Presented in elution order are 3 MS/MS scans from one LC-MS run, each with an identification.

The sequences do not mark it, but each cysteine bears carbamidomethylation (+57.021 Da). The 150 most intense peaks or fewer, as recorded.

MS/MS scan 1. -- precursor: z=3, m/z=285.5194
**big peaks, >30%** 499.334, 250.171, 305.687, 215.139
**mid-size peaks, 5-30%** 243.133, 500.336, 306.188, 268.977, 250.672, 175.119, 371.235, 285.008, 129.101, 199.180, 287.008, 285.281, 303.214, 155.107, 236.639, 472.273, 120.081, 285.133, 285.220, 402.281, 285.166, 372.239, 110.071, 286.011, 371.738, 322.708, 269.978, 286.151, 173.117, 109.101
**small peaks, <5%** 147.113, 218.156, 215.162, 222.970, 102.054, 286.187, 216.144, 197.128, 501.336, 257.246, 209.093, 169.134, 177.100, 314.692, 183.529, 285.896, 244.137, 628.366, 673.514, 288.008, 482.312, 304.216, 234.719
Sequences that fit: {"LLEPVKR": "99%"}
Molecular formula: C39H71N11O10
Assigned peaks:
175.119 → y1+ +R
303.214 → y2+ +K
402.281 → y3+ +V
499.334 → y4+ +P
250.171 → y4++
314.692 → y5++ +E
371.235 → y6++ +L
482.312 → y4-NH3+
305.687 → y5-H2O++
199.180 → a2+
169.134 → internal PV-CO
197.128 → internal PV
215.139 → internal LE-CO
243.133 → internal LE
102.054 → imm(E)
216.144 → internal LE-CO isotope
244.137 → internal LE isotope
250.672 → y4++ isotope
304.216 → y2+ isotope
306.188 → y5-H2O++ isotope
371.738 → y6++ isotope
500.336 → y4+ isotope
501.336 → y4+ 2nd isotope

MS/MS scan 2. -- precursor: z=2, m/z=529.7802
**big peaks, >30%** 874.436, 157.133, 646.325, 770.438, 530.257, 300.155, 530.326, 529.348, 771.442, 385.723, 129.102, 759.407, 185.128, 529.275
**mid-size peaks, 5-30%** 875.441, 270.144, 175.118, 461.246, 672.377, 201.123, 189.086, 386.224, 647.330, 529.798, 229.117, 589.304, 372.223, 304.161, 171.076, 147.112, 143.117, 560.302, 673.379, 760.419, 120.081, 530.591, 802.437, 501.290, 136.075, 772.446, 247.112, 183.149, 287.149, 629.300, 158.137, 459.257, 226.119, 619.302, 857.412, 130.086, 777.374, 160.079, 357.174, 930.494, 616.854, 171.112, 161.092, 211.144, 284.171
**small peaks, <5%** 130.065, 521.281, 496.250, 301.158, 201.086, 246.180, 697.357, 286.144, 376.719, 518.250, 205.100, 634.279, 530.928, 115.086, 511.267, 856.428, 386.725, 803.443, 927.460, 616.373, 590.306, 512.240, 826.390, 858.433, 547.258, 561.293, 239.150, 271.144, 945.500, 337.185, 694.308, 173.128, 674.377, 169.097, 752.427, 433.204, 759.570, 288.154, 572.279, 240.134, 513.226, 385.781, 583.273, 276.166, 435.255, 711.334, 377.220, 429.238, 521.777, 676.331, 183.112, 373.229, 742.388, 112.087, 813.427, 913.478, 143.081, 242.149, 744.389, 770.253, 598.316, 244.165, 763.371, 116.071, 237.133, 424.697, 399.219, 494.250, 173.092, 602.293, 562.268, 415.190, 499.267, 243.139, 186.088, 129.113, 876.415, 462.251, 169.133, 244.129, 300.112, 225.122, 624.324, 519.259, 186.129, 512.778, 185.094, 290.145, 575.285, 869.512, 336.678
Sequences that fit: {"AIDLGQGQTR": "99%"}
Molecular formula: C43H75N15O16
Assigned peaks:
175.118 → y1+ +R
276.166 → y2+ +T
461.246 → y4+ +GQ
589.304 → y5+ +Q
646.325 → y6+ +G
759.407 → y7+ +L
874.436 → y8+ +D
185.128 → b2+ +AI
300.155 → b3+ +D
598.316 → b6+ +LGQ
572.279 → y5-NH3+
629.300 → y6-NH3+
742.388 → y7-NH3+
856.428 → y8-H2O+
857.412 → y8-NH3+
157.133 → a2+
143.117 → internal LG-CO
171.112 → internal LG
186.088 → internal GQ
201.123 → internal ID-CO
229.117 → internal ID
415.190 → internal QGQT
112.087 → imm(R-NH3)
129.113 → imm(R)
158.137 → a2+ isotope
186.129 → b2+ isotope
301.158 → b3+ isotope
462.251 → y4+ isotope
590.306 → y5+ isotope
647.330 → y6+ isotope
875.441 → y8+ isotope

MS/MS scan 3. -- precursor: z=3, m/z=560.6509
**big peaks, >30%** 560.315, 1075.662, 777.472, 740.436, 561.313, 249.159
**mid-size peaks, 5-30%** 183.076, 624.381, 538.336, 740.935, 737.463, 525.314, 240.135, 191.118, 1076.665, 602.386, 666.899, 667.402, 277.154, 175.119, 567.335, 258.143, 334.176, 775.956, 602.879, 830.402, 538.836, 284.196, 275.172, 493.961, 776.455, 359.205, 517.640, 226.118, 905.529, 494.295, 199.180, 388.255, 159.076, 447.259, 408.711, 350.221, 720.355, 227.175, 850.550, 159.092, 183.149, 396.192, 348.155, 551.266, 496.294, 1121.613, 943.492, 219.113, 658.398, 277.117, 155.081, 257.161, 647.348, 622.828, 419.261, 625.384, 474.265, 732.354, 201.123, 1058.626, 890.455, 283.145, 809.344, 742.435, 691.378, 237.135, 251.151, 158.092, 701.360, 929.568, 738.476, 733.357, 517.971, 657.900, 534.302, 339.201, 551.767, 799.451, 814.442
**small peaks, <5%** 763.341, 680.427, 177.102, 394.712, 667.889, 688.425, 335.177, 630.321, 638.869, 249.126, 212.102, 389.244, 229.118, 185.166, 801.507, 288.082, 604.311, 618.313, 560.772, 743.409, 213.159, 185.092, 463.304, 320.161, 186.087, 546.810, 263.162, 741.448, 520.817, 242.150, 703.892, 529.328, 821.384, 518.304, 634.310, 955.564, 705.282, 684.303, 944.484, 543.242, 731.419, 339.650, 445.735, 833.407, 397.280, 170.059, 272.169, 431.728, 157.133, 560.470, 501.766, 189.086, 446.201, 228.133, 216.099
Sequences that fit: {"[+42.0106]-SAFEKPQIIVHIQK": "99%"}
Molecular formula: C78H126N20O21
Assigned peaks:
275.172 → y2+ +QK
388.255 → y3+ +I
525.314 → y4+ +H
263.162 → y4++
624.381 → y5+ +V
737.463 → y6+ +I
850.550 → y7+ +I
1075.662 → y9+ +PQ
538.336 → y9++
602.386 → y10++ +K
666.899 → y11++ +E
740.436 → y12++ +F
493.961 → y12+++
775.956 → y13++ +A
517.640 → y13+++
348.155 → b3+ +[+42.0106]-SAF
830.402 → b7+
943.492 → b8+ +I
257.161 → y2-H2O+
258.143 → y2-NH3+
1058.626 → y9-NH3+
657.900 → y11-H2O++
658.398 → y11-NH3++
183.076 → b2-H2O+
320.161 → a3+
339.201 → internal PQI
350.221 → internal IVH
463.304 → internal IIVH
494.295 → y12+++ isotope
517.971 → y13+++ isotope
518.304 → y13+++ 2nd isotope
538.836 → y9++ isotope
625.384 → y5+ isotope
667.402 → y11++ isotope
740.935 → y12++ isotope
776.455 → y13++ isotope
1076.665 → y9+ isotope

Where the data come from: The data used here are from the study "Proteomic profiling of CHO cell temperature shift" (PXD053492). The sample comes from Cricetulus griseus. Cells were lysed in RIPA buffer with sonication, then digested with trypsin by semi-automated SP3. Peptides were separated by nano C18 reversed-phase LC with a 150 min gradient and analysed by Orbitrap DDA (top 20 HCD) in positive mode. Conditions of this sample: strain: CHO-K1 (monoclonal antibody producing); material: cells; medium: SFM-II; treatment: 37 °C (no shift). The enzyme used for digestion was trypsin. MS2 spectra: HCD, acquired on Orbitrap Eclipse.